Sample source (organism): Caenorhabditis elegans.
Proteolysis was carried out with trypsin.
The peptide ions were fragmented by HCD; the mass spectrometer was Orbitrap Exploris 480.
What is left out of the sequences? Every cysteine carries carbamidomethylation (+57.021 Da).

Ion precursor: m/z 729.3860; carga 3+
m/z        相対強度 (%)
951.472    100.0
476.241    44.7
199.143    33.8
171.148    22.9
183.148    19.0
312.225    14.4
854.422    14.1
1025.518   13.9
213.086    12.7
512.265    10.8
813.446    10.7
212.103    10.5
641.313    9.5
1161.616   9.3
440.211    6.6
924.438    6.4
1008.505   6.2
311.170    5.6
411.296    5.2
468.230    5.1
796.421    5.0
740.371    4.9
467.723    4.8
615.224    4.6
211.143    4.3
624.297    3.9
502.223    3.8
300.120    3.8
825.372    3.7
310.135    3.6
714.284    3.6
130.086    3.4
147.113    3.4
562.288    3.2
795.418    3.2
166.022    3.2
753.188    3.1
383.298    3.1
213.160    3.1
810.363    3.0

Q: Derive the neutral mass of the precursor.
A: Multiplying (m/z − 1.00728) by 3 gives a neutral mass of 2185.136 Da.

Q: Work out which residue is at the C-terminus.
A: K (lysine).

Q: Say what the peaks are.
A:
* 147.113 = y1+ +K
* 512.265 = y4+ +TTY
* 641.313 = y5+ +E
* 740.371 = y6+ +V
* 854.422 = y7+ +N
* 951.472 = y8+ +P
* 476.241 = y8++
* 1161.616 = y10+ +PI
* 199.143 = b2+ +VV
* 312.225 = b3+ +I
* 411.296 = b4+ +V
* 813.446 = b8+
* 1025.518 = b10+ +PD
* 130.086 = y1-NH3+
* 624.297 = y5-NH3+
* 467.723 = y8-NH3++
* 796.421 = b8-NH3+
* 1008.505 = b10-NH3+
* 171.148 = a2+
* 383.298 = a4+
* 183.148 = internal PI-CO
* 211.143 = internal PI
* 212.103 = internal PN
* 213.086 = internal PD
* 213.160 = internal VI
* 300.120 = internal SPD
* 311.170 = internal PNV
* 440.211 = internal PNVE
* 468.230 = y8-NH3++ 13C

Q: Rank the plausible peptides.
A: VVIVNSNSPDPIPNVETTYK
Probability: 99%

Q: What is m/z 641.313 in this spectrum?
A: m/z 641.313 is identified as y5+, representing the last 5 residues (ETTYK), charge 1+.

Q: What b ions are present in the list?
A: b2, b3, b4, b8 and b10.